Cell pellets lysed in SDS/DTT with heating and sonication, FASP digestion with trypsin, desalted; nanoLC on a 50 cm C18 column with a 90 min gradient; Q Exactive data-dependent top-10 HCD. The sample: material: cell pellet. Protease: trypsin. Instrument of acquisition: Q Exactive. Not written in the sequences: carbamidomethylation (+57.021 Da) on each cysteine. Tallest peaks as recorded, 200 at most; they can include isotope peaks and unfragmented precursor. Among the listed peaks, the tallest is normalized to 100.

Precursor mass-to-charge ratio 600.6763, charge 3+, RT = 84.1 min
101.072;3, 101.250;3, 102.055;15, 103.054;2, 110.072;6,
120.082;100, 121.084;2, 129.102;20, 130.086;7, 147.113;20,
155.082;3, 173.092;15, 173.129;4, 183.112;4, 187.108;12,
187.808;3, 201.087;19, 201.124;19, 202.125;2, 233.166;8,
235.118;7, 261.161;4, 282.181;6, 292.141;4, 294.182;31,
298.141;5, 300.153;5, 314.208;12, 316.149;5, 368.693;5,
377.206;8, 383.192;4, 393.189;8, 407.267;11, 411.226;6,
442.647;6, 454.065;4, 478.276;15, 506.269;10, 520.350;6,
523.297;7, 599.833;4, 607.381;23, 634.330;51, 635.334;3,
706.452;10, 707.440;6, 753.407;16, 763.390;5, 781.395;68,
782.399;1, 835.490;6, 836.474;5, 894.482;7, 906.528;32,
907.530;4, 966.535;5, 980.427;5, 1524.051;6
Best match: TGPHLQFLAEVSLLFK
ID confidence: very strong
Also possible: none
Mods: none; Formula: C86H134N20O22; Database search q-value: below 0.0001; Precursor neutral mass: 1799.007 Da; Residues the ladder does not order: T1-H4
Fragment matches:
147.113 y1
294.182 y2
407.267 y3
520.350 y4
607.381 y5
706.452 y6
835.490 y7
906.528 y8
393.189 b4
506.269 b5
634.330 b6
781.395 b7
894.482 b8
129.102 y1-H2O
130.086 y1-NH3
763.390 b7-H2O
478.276 a5
753.407 a7
155.082 internal GP
173.092 internal AE-CO
173.129 internal SL-CO
183.112 internal SL-H2O
187.108 internal VS
201.087 internal AE
201.124 internal SL
233.166 internal FL-CO
235.118 internal PH
261.161 internal FL
292.141 internal GPH
298.141 internal EVS-H2O
300.153 internal AEV
314.208 internal SLL
316.149 internal EVS
101.072 imm(Q)
102.055 imm(E)
110.072 imm(H)
120.082 imm(F)
121.084 imm(F) isotope
202.125 internal SL isotope
635.334 b6 isotope
782.399 b7 isotope
907.530 y8 isotope